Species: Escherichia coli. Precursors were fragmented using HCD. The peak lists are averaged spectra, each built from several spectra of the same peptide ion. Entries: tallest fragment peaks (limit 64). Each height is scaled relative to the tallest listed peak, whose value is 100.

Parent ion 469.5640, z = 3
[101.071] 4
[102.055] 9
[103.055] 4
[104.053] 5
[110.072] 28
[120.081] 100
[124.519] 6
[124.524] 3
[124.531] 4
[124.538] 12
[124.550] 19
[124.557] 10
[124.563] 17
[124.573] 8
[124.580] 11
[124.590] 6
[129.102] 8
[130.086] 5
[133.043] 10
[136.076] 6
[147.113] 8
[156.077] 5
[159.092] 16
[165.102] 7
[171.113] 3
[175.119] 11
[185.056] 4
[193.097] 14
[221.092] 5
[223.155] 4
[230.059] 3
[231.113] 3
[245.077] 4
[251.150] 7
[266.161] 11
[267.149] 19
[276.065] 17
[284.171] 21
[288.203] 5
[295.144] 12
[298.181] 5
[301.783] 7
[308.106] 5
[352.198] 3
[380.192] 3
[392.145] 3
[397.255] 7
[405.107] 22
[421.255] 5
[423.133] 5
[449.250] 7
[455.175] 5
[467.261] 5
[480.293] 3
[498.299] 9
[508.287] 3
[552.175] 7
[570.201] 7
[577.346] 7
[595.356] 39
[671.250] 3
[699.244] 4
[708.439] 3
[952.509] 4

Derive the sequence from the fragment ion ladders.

The neutral mass calculated from the precursor m/z 469.5640 and charge 3+ is 1405.670 Da.

y-ion series, C-terminus onward, starting at 19.018 (water plus a proton):
y1 147.113: +128.095 = K
y2 284.171: +137.058 = H
y3 397.255: +113.084 = L/I
y4 498.299: +101.044 = T
y5 595.356: +97.057 = P
y6 708.439: +113.083 = L/I
y8 952.509: +244.070 = a gap consistent with D + E, or M(+15.99) + P
Step from the last y ion to MH+: 454.17 = a gap (residues unknown)

In the b series, reading runs from the N-terminus and begins at a proton (1.007):
b2 295.144: +294.137 = a mass that would fit F + F
b 455.175: +160.031 = a gap consistent with C + G
b 570.201: +115.026 = D
b 699.244: +129.043 = E

What the steps support is [294.137][160.031]DELPTLHK; they leave the rest open. Mass does not tell L from I, so L stands for either.

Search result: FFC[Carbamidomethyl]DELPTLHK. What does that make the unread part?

The gap of 294.137 is FF, calculated 294.137.
The gap of 160.031 is C[Carbamidomethyl], calculated 160.031.
Whole peptide: calculated 1405.670 Da, measured 1405.670.

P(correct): 99%
Fragment matches:
102.055: E immonium
110.072: H immonium
120.081: F immonium
129.102: y1-H2O
130.086: y1-NH3
133.043: C(cam) immonium
147.113: y1
223.155: LH-CO internal
245.077: DE internal
251.150: LH internal
266.161: y2-H2O
267.149: a2
276.065: C[Carbamidomethyl]D internal
284.171: y2
295.144: b2
298.181: y5(2+)
308.106: FC[Carbamidomethyl] internal
352.198: TLH internal
397.255: y3
405.107: C[Carbamidomethyl]DE internal
423.133: FC[Carbamidomethyl]D internal
449.250: PTLH internal
455.175: b3
480.293: y4-H2O
498.299: y4
552.175: FC[Carbamidomethyl]DE internal
570.201: b4
577.346: y5-H2O
595.356: y5
671.250: a5
699.244: b5
708.439: y6
952.509: y8